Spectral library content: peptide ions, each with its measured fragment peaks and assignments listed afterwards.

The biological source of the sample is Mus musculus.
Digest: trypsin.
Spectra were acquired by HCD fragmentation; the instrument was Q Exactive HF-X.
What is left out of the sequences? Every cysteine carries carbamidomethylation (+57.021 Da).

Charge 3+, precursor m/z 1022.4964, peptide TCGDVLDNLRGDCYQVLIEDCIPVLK
<peaks>
101.0716   8 = Imm-Q
110.0715   10
119.0818   42
120.0810   12
129.1026   35 = y1-18
130.0871   8 = y1-17
133.0431   8 = Imm-C(cam)
136.0759   14 = Imm-Y
147.1130   24 = y1
155.0810   9
197.1297   10 = int PV
200.1394   7
201.1243   6
214.5799   6
215.6006   67
226.1552   20
227.0471   9
228.0986   9
229.0739   6
234.0913   14 = a2
243.1322   6 = int IE
252.0657   6
254.1490   8
260.1976   19 = y2
262.0854   46 = b2
303.9306   44
333.0864   15 = int CGD
353.2192   8
369.1223   10
416.1273   8 = b4-18
432.1579   7 = int CGDV
434.1359   32 = b4
440.1978   14
456.3192   100 = y4
468.1909   18
505.2097   8 = a5
515.1944   9 = b5-18
533.2009   14 = b5
646.2971   8 = b6
671.3206   8
729.4305   13 = y6
735.4406   7
735.9474   18
736.4469   19
741.3807   8
746.1105   7
770.3855   6
820.3518   19 = b14^2+
828.8569   18
844.4644   33 = y7
870.3755   10
875.1722   7
875.3687   19 = b8
875.8514   15 = b15-17^2+
884.3743   40 = b15^2+
886.4613   9
924.9091   14 = b16-18^2+
933.9080   37 = b16^2+
964.4935   8
970.5198   7
973.5054   64 = y8
974.4943   32
982.4303   10
990.4717   9
1005.4761   11
1017.8070   11
1018.0445   19
1018.5117   12
1086.5869   69 = y9
1118.5944   13
1119.1354   11
1153.5792   15
1161.6257   11
1199.6774   49 = y10
1210.6115   10 = y20^2+
1211.5826   17
1221.1063   13
1221.5720   11
1235.5509   9
1249.0897   9
1249.5953   39
1259.6541   9
1267.1528   29 = y21^2+
1268.1334   26
1298.7106   25
1299.0988   11
1299.6843   14
1308.1512   11 = y22-17^2+
1316.6534   11 = y22^2+
1317.1769   15
1317.6279   11
1334.6199   14
1374.6920   11
1402.7181   29 = y24^2+
1403.6891   27
1404.1597   8
</peaks>
P(correct): 0.98

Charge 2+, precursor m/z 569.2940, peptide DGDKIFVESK
<peaks>
102.0547   9 = Imm-E
104.0528   6
110.0716   19
115.0856   3
120.0815   20 = Imm-F
129.1026   100 = y1-18
130.0864   14 = y1-17
133.0428   3
133.0602   3
136.0651   3
136.0760   24
143.1180   4
145.0612   3 = a2
147.1018   3
147.1133   26 = y1
159.0764   3
171.1124   6
171.1489   6
173.0556   5 = b2
173.1278   3
175.1195   13
183.1120   3
185.1287   3
187.1433   5
193.0972   6
197.1272   4
198.0882   3
199.1068   3
199.1795   5
206.4450   2
207.1115   4
213.0860   3
215.1376   3
216.0961   3
216.1326   10 = y2-18
221.1262   3
226.1177   11
227.1750   3
233.0943   3
233.1277   3
234.1457   49 = y2
235.1068   3
235.1459   4
240.1329   3
244.1272   7 = int DK
261.0894   3
261.1222   3
261.1560   3
271.1390   3
283.1366   3
288.0817   4 = b3
301.1500   3 = int GDK
303.9009   3
303.9433   17
309.1499   3
316.1497   2 = int VES
324.1444   3
335.1467   3
345.1743   10 = y3-18
363.1841   7 = y3
370.7101   3
396.2209   4
398.1653   6 = b4-18
414.2359   3 = int GDKI
416.1721   7 = b4
425.7523   9 = y7^2+
462.2521   11 = y4
483.2622   5 = y8^2+
501.2614   3 = a5
503.2859   8
506.2309   3
511.2466   8 = b5-18
511.7776   18 = y9^2+
512.2725   11
529.2607   13 = b5
534.2288   5
535.2219   4
551.3030   4
559.7952   6
560.2911   17 = parent-18^2+
560.7805   11 = parent-17^2+
602.3566   3
609.3243   30 = y5
610.3198   7
618.2964   6
634.3041   3
645.3162   3
646.3027   3
647.3083   4
659.7643   4
676.3213   11 = b6
722.4110   17 = y6
731.3762   4
753.3087   3
775.3967   7 = b7
850.5010   6 = y7
887.4465   3
904.4363   6 = b8
910.3998   4
938.3795   7
</peaks>
P(correct): 0.99

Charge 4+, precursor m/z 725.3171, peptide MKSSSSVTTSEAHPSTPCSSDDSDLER
<peaks>
102.0556   1 = Imm-E
104.0532   2 = Imm-M
110.0719   2 = Imm-H
115.0870   5
129.1026   12
130.0867   1
133.0430   2 = Imm-C(cam)
147.1128   3
157.0609   3
167.0820   1
171.1130   2
175.0718   3
175.1192   4 = y1
199.1078   3
201.1227   2
203.0665   2
212.1028   6
229.1184   3
230.0959   2
236.1045   2
254.1135   2
258.0906   2
260.1431   4 = b2
276.1549   3
299.1367   3
300.1565   2
303.9360   6
304.1632   2 = y2
390.1983   2 = int KSSS
395.2282   2
404.6976   1 = b8^2+
413.2396   3
417.2469   7 = y3
455.2237   2 = b9^2+
519.2067   2
525.2664   2
532.2719   6 = y4
562.7932   2
563.2674   1
573.2682   3
594.2764   2
602.7850   8
603.2766   11
608.2753   2 = b6
611.7891   100
619.3057   12 = y5
626.2725   2
633.3105   23
640.7566   4 = y11^2+
660.7925   2
667.3047   5 = b13^2+
669.3022   7
674.7997   4
676.3749   3
676.8801   6
683.3336   2
689.3198   2
707.3523   10
708.3317   2
711.3309   1
716.3218   7 = y6-18
734.3326   15 = y6
741.3531   4
768.3508   12
778.8452   1
787.8593   3
790.3807   1 = b8-18
791.8659   6
800.8694   17 = b16-18^2+
809.7131   1
809.8739   20 = b16^2+
831.3510   2 = y7-18
849.3588   16 = y7
852.3689   2
867.4178   4
874.9000   1
877.3712   13
881.4072   1
892.9088   6
918.3803   2 = y8-18
924.4468   8
929.4078   1 = b18-18^2+
930.4056   2
936.3914   13 = y8
938.4091   5 = b18^2+
972.9219   4 = b19-18^2+
981.9267   1 = b19^2+
987.3974   2
1005.3996   2
1011.4800   10
1023.4244   13 = y9
1037.4009   9
1045.9329   1 = y19^2+
1096.4386   1
1096.9630   2
1125.5089   3 = b11
1150.4813   2
1222.5774   8
1251.5347   2
1333.6022   2 = b13
</peaks>
P(correct): 0.99

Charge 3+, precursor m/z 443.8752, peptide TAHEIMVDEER
<peaks>
101.0713   5
102.0554   6 = Imm-E
104.0534   21 = Imm-M
110.0718   19 = Imm-H
112.0875   4 = Imm-R-17
113.0711   4
115.0868   2
120.0813   20
127.0866   3
129.0660   4
129.1027   28
129.1131   3 = Imm-R
130.0867   8
131.0816   18
136.0760   100
136.0884   2
141.0665   3
147.1132   11
157.1334   4
158.0914   4 = y1-17
159.0770   26
175.1193   33 = y1
185.1283   4
185.1653   5
187.1071   4
193.0976   9
201.1231   7
203.1211   5
208.0712   2
209.1028   2
216.2396   15
221.0920   3
225.0991   9
229.1178   3
235.6037   2
239.1129   2
244.1664   4
262.6461   12
267.1083   2
269.1239   3
272.1711   8
275.2066   3
277.1438   3
278.1142   6
281.6523   3
286.1504   6 = y2-18
287.1345   3 = y2-17
303.1790   10
303.9230   8
304.1276   3
304.1624   28 = y2
310.1497   8 = b3
315.1649   2
322.1408   4
322.1861   2
328.1651   5
329.1761   2
344.1476   5 = int VDE
355.6653   4
362.1787   3
364.1824   5
380.1938   4 = int HEI
399.7136   3
411.1983   3 = a4
414.2332   3
415.1956   6 = y3-18
433.2060   25 = y3
438.2411   2
439.1928   25 = b4
450.2469   27
466.1923   2
519.2300   4
524.2799   7 = a5
530.2258   3 = y4-18
531.2097   4 = y4-17
534.2690   3 = b5-18
539.3343   2
543.3141   2
547.2639   10
548.2313   64 = y4
552.2786   35 = b5
564.2903   66
570.2403   4
575.2589   2
590.2998   2
595.2839   3
616.3293   5
617.8112   3
647.3003   36 = y5
655.3254   3 = a6
659.3585   4
665.3102   4 = b6-18
674.3488   3
683.3196   24 = b6
693.3300   3
711.3179   3
727.3522   37
767.3528   3
784.3762   33
786.3897   3
</peaks>
P(correct): 0.99